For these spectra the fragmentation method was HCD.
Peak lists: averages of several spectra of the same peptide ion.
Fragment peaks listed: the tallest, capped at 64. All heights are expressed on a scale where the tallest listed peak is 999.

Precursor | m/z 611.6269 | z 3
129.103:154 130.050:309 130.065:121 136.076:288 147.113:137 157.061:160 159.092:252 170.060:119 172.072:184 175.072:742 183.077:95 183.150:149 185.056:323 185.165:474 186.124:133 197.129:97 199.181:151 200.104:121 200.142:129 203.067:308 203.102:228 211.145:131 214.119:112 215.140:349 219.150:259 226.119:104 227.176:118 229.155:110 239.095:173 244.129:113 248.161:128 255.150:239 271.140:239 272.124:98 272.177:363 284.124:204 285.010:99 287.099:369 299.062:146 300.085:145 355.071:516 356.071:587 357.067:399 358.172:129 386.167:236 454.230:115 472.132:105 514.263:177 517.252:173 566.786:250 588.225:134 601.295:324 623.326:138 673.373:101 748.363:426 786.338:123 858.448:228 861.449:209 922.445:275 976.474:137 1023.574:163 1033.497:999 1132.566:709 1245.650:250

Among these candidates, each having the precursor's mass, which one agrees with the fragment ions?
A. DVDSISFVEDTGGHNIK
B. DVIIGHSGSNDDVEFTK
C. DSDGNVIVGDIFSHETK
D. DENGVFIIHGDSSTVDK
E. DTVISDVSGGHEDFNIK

Candidate C.

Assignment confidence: very high
Annotated peaks: y1 147.113, y2 248.161, y4 514.263, y5 601.295, y6 748.363, y7 861.449, y8 976.474, y9 1033.497, y9^2 517.252, y10 1132.566, y10^2 566.786, y11 1245.650, y11^2 623.326, b2 203.067, b6 588.225, y1-18 129.103, b2-18 185.056, b3-18 300.085, b5-17 472.132, a2 175.072, GNV internal 271.140, VGD internal 272.124, DGN internal 287.099, DGNV internal 386.167